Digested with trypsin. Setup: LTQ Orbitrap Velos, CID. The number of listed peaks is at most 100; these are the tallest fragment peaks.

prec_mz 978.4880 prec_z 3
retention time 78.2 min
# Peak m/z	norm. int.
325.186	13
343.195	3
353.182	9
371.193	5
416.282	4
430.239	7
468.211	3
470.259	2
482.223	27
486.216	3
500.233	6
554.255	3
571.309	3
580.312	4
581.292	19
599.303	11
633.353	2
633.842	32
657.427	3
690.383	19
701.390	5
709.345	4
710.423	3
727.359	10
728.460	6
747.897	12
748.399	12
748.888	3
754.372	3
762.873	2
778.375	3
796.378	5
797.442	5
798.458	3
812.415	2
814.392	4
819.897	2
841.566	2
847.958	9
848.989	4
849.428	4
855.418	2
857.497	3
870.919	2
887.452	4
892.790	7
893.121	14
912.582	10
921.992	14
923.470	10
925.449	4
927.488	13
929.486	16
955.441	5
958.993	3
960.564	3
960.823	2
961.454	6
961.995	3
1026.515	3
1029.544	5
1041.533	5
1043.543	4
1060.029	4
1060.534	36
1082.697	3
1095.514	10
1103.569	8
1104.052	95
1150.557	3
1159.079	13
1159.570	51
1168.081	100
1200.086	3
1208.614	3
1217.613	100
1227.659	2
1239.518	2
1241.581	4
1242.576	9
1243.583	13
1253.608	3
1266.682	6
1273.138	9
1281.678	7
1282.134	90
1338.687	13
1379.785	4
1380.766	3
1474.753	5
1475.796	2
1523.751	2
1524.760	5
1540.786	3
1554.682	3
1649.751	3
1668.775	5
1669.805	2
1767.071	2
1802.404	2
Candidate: EGAIQ(+0.98)VQSFDYTVDLPKNPQ(+0.98)TGLPTGR
Assignment confidence: 99%
PTMs: deamidation on Q5 and deamidation on Q20
Theoretical neutral mass: 2932.4454 Da
Precursor error: -1.1 ppm
Intensity explained: 75%
Cleavages seen: 16 of 26
Stretches of unproven order: E1-A3, T12-V13, P16-K17, P19-Q20, T21-L23, P24-R27
Fragment annotation: 343.195 a4, 353.182 b4-H2O, 371.193 b4, 430.239 y4, 470.259 IQ(+0.98)VQ internal, 482.223 b5-H2O, 500.233 b5, 571.309 a6, 581.292 b6-H2O, 599.303 b6, 633.842 y12 2+, 690.383 y13 2+, 701.390 y7, 709.345 b7-H2O, 727.359 b7, 747.897 y14 2+, 748.399 y14 2+ M+1, 796.378 b8-H2O, 812.415 y8-H2O, 814.392 b8, 847.958 y16 2+, 892.790 y24 3+, 893.121 y24 3+ M+1, 927.488 y9, 929.486 y17 2+, 961.454 b9, 1041.533 y10, 1060.534 y19 2+, 1104.052 y20 2+, 1159.079 y21-H2O 2+, 1159.570 y21-NH3 2+, 1168.081 y21 2+, 1208.614 y22-H2O 2+, 1217.613 y22 2+, 1266.682 y12, 1273.138 y23-H2O 2+, 1282.134 y23 2+, 1338.687 y24 2+, 1554.682 b14, 1649.751 b15-H2O